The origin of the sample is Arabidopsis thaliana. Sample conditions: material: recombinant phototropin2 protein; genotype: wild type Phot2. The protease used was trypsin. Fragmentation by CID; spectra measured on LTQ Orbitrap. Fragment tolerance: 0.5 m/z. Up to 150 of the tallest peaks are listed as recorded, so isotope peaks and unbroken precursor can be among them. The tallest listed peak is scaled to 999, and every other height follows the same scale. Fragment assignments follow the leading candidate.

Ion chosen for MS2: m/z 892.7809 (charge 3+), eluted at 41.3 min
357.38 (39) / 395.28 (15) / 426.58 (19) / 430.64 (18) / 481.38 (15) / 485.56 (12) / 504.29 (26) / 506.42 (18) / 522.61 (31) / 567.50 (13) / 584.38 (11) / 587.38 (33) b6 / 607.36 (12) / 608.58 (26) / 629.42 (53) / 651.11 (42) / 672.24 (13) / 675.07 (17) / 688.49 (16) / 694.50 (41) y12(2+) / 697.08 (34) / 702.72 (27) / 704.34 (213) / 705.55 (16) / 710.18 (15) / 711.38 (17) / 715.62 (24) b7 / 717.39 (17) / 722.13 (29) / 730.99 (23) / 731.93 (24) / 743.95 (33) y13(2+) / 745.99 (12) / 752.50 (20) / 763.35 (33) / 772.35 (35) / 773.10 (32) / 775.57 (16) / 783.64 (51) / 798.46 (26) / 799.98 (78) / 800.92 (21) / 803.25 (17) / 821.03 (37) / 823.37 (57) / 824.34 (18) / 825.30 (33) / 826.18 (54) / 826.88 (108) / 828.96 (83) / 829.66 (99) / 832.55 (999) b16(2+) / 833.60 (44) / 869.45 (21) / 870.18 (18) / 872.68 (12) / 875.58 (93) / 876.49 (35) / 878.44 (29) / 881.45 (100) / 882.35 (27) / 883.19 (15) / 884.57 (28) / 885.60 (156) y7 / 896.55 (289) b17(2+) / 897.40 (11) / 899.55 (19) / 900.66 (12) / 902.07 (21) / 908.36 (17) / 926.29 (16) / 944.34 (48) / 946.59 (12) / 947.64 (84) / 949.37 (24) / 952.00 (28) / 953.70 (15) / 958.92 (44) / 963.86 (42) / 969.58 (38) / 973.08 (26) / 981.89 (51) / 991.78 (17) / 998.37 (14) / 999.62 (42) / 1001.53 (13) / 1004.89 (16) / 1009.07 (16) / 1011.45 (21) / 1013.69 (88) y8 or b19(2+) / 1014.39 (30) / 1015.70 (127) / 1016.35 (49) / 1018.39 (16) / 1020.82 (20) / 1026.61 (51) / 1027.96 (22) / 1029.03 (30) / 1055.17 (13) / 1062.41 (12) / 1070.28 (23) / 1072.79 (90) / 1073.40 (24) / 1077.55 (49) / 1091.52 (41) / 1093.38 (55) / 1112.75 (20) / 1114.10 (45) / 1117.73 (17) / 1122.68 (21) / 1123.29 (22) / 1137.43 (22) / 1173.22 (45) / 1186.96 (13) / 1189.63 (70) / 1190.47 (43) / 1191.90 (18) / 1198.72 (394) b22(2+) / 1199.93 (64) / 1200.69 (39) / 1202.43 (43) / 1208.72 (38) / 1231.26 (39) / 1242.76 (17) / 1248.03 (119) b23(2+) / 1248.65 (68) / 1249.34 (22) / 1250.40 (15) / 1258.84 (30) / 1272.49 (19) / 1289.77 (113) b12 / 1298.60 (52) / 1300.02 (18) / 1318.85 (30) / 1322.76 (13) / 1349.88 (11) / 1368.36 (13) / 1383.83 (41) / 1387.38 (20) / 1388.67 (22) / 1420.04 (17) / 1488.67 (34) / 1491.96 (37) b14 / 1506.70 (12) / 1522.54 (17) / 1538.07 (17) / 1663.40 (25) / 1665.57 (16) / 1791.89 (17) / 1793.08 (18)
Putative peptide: TALSTLQQTFVVSDATQPHC(+57.02)PIVY, very strong, 99%
Formula: C119H186N30O38S
Monoisotopic mass: 2675.3265 Da
Explained intensity: 34%
Bonds covered: 9 of 23
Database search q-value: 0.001
Order taken from the database: T1-L6, Q8-V11, S13-D14, A15-T16, P18-I22